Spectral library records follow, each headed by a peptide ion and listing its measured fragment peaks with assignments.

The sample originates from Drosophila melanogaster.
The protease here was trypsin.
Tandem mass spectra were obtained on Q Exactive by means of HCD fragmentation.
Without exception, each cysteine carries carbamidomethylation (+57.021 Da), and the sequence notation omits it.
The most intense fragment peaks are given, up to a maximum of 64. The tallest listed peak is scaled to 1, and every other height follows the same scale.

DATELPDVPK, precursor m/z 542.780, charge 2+
101.071 0.06
102.055 0.11 <imm(E)>
114.128 0.04
120.082 0.13
129.102 0.34 <y1-H2O>
130.050 0.04
130.087 0.14 <y1-NH3>
136.076 0.19
140.071 0.05
141.066 0.12
147.113 0.29 <y1>
155.081 0.06
158.092 0.07
159.076 0.63 <a2>
159.090 0.05
175.120 0.22
185.092 0.09 <internal PD-CO>
185.130 0.05
187.071 0.30 <b2>
187.144 0.08
197.129 0.07 <internal VP>
199.182 0.05
203.103 0.24 <internal TE-CO>
204.134 0.04
207.113 0.05
209.128 0.04
213.087 0.62 <internal PD>
213.109 0.05
213.161 0.05
215.140 0.07 <internal EL-CO>
224.104 0.04
226.156 0.18 <y2-H2O>
226.533 0.08
227.176 0.06
229.129 0.04
231.097 0.33 <internal TE>
242.114 0.07
243.134 0.05 <internal EL>
244.137 0.06
244.165 1.00 <y2>
252.098 0.05
270.109 0.20 <b3-H2O>
284.127 0.05
284.161 0.12
288.120 0.08 <b3>
298.213 0.07
300.166 0.09
303.737 0.05
303.778 0.06
312.118 0.04
312.155 0.25 <internal PDV>
326.172 0.17 <internal LPD>
343.235 0.18 <y3>
371.157 0.08
381.139 0.05
397.247 0.08
399.152 0.12 <b4-H2O>
425.240 0.08 <internal LPDV>
458.259 0.04 <y4>
512.235 0.06 <b5-H2O>
526.344 0.04
534.337 0.07
555.312 0.38 <y5>
668.399 0.14 <y6>
Probability: 0.99

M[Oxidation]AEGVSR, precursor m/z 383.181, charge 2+
101.107 0.13
102.055 0.21 <imm(E)>
110.072 0.52
112.087 0.17 <imm(R-NH3)>
113.071 0.12
115.087 0.19
116.071 0.16
120.081 0.10
127.087 0.55
129.102 1.00
130.061 0.14
130.086 0.36
136.076 0.23
146.129 0.10
147.113 0.38
155.081 0.27 <b2-CH4SO>
155.118 0.35
157.133 0.17
158.092 0.35 <y1-NH3>
169.170 0.08
172.144 0.25
175.119 0.91 <y1>
182.129 0.34
183.113 0.17
185.129 0.09
187.072 0.08
187.144 0.19
191.085 0.55 <a2>
197.165 0.72
200.140 0.18
207.113 0.14
208.117 0.19
210.087 0.08
219.079 0.15 <b2>
223.107 0.15
236.137 0.11
238.082 0.08
245.124 0.44 <y2-NH3>
253.166 0.74
254.147 0.12
256.130 0.14
258.155 0.12
262.151 0.45 <y2>
266.123 0.10
268.093 0.11
271.176 0.49
279.139 0.11
284.124 0.14 <b3-CH4SO>
285.228 0.18
296.194 0.09
313.223 0.24
314.655 0.11
339.239 0.09
356.265 0.81
361.220 0.09 <y3>
366.186 0.08
366.251 0.28
401.216 0.10 <y4-NH3>
418.241 0.93 <y4>
529.273 0.22 <y5-H2O>
547.283 0.51 <y5>
557.264 0.12
618.322 0.28 <y6>
628.304 0.92
Probability: 0.99

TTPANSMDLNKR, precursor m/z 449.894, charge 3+
101.071 0.08
104.053 0.07 <imm(M)>
106.271 0.05
110.072 0.37
112.076 0.20
115.087 0.05
119.049 0.07
120.081 0.18
129.102 0.42
130.087 1.00
132.688 0.06
136.076 0.95
141.102 0.23
144.855 0.06
147.113 0.21
157.098 0.19
157.133 0.10
159.077 0.06
169.097 0.19
173.092 0.06
174.087 0.06
175.106 0.17 <a2>
175.122 0.32 <y1>
194.502 0.05
201.088 0.07
203.103 0.14 <b2>
207.114 0.10
226.120 0.10
233.166 0.06
303.214 0.06 <y2>
303.730 0.05
303.768 0.20
304.142 0.09
378.458 0.05
386.214 0.11
415.273 0.06
417.258 0.07 <y3>
419.266 0.06
432.225 0.07 <y7++>
513.316 0.05 <y4-NH3>
530.342 0.11 <y4>
645.370 0.19 <y5>
726.340 0.06
776.417 0.06 <y6>
863.429 0.11
977.479 0.09 <y8>
1048.532 0.13 <y9>
1049.518 0.08
Probability: 0.99

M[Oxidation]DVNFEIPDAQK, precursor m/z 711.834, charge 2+
101.072 0.06 <imm(Q)>
102.056 0.11 <imm(E)>
105.066 0.07
120.081 0.16 <imm(F)>
127.087 0.08
129.103 0.35 <y1-H2O>
130.087 0.09 <y1-NH3>
136.076 0.13
143.082 0.06
147.113 0.15 <y1>
157.061 0.08
159.077 0.06
175.145 0.11
185.129 0.14
187.108 0.06
191.086 0.06
199.072 0.22 <b2-CH4SO>
200.104 0.09 <internal AQ>
213.088 0.20 <internal PD>
214.119 0.12 <internal VN>
217.064 0.22
224.103 0.08
228.099 0.11
234.125 0.09 <internal NF-CO>
235.073 0.06 <a2>
240.135 0.10
245.060 0.07 <b2-H2O>
245.091 0.07
252.134 0.07
257.161 0.12 <y2-H2O>
258.146 0.17 <y2-NH3>
262.120 0.18 <internal NF>
263.070 0.68 <b2>
270.109 0.14
270.146 0.15
275.172 0.13 <y2>
277.119 0.08 <internal FE>
280.129 0.07
284.123 0.25 <internal PDA>
298.139 0.27 <b3-CH4SO>
301.152 0.15
303.737 0.09
303.780 0.19
319.107 0.07
324.118 0.06
334.140 0.06 <a3>
344.128 0.05 <b3-H2O>
346.209 0.31 <y3>
362.139 0.32 <b3>
384.190 0.07
391.161 0.23 <internal NFE>
412.181 0.37 <b4-CH4SO>
413.175 0.08
430.197 0.05
461.237 0.08 <y4>
540.275 0.10 <y5-H2O>
541.270 0.09
558.289 1.00 <y5>
601.248 0.06
671.374 0.11 <y6>
809.377 0.08
948.492 0.05
1061.516 0.08
1141.556 0.05
Probability: 0.99